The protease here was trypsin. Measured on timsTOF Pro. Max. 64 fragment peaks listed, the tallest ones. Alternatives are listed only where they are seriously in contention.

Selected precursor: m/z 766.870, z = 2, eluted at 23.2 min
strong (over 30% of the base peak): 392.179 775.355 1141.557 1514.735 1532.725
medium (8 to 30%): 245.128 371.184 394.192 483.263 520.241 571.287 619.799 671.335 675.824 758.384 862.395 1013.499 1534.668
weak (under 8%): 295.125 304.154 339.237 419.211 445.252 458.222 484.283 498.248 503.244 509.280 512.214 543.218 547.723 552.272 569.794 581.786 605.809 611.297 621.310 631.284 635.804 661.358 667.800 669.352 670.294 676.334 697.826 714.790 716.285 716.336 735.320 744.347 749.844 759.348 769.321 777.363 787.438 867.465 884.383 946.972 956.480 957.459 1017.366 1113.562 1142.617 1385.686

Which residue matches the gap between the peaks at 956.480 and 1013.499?
With a residue mass of 57.021, glycine (G) matches the gap of 57.019.

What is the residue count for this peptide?
A total of 15 residues.

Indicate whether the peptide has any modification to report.
No modifications to list.

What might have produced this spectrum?
GRTPASTSPTGQPFE (confident)

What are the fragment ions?
  1141.557 b12
  392.179 y3
  775.355 y7
  1532.725 parent
  758.384 b8
  671.335 b7
  571.287 b12^2+
  862.395 y8
  245.128 int(PF)
  371.184 b8-17^2+
  1013.499 b11
  483.263 b5
  520.241 y4
  619.799 b13^2+
  956.480 b10
  611.297 b13-17^2+
  498.248 b11-18^2+
  295.125 y2
  1113.562 a12
  419.211 b9-18^2+
  1385.686 b14

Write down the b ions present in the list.
b5, b7, b8, b10, b11, b12, b13 and b14.

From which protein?
Outer membrane efflux protein (CCNA_00849, A0A0H3C7Y7), residues 110 to 124.

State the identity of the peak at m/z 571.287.
The ion at m/z 571.287 is b12^2+, corresponding to the first 12 residues (GRTPASTSPTGQ), charge 2+.